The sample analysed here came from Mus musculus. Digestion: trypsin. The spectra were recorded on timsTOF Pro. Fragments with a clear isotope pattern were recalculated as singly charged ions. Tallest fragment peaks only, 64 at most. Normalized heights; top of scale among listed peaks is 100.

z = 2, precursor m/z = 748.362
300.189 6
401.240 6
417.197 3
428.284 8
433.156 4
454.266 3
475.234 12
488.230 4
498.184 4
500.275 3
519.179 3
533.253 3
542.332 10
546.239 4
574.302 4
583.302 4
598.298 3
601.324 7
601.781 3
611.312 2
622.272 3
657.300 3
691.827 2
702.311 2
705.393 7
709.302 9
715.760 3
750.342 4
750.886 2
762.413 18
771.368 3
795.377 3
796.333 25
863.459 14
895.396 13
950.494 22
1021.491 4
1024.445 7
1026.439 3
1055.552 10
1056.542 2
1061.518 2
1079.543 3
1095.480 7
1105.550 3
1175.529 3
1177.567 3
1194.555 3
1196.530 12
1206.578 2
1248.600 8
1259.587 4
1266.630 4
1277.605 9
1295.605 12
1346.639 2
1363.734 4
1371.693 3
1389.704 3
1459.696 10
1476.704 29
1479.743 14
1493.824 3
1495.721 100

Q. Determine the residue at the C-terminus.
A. K, lysine.

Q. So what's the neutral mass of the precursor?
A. A neutral mass of 1494.709 Da follows from (m/z − 1.00728) × 2.

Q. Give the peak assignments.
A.
- b3, 300.189
- b4, 401.240
- b5-H2O, 454.266
- y4, 475.234
- b6-H2O, 583.302
- b6, 601.324
- y5, 622.272
- y6, 709.302
- y7, 796.333
- y8, 895.396
- b10, 1021.491
- y9, 1024.445
- y10, 1095.480
- y11, 1196.530
- y12-H2O, 1277.605
- y12, 1295.605
- prec, 1495.721

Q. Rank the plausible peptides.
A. SIVTAEVSSM[+15.9949]PAC[+57.0215]K
Match confidence: 0.99

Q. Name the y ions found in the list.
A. y4, y5, y6, y7, y8, y9, y10, y11 and y12.

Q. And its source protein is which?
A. Trafficking protein particle complex subunit 6B (Trappc6b, Q9D289), residues 137 to 150.

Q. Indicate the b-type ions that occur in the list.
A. b3, b4, b6 and b10.

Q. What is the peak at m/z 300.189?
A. The signal at m/z 300.189 corresponds to b3, namely the first 3 residues (SIV), charge 1+.